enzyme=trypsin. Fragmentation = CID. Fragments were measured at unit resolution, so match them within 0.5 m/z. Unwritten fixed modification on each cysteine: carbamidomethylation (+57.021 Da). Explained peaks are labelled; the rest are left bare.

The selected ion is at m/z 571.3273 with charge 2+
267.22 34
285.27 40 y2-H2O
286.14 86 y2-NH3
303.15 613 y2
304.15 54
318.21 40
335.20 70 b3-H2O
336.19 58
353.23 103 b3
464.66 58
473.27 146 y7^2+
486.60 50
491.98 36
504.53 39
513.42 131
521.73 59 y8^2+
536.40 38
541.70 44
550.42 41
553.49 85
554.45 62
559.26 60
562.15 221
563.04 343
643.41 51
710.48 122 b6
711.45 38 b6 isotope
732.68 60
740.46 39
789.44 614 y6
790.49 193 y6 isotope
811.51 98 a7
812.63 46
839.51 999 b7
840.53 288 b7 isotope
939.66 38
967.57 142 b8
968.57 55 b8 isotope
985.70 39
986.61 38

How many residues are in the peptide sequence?
9 residues in total.

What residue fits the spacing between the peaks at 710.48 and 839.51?
Observed difference: 129.03. Matching residue: glutamate (E). Residue mass: 129.04.

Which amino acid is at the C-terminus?
Arginine (R)

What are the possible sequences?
{"VPRPIFEQR": 0.99}

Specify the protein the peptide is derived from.
Trigger factor (tig, A6QHK9), residues 49 to 57.

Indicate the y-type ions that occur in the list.
y2, y6, y7 and y8.

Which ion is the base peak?
The ion b7 accounts for m/z 839.51: the first 7 residues (VPRPIFE), charge 1+.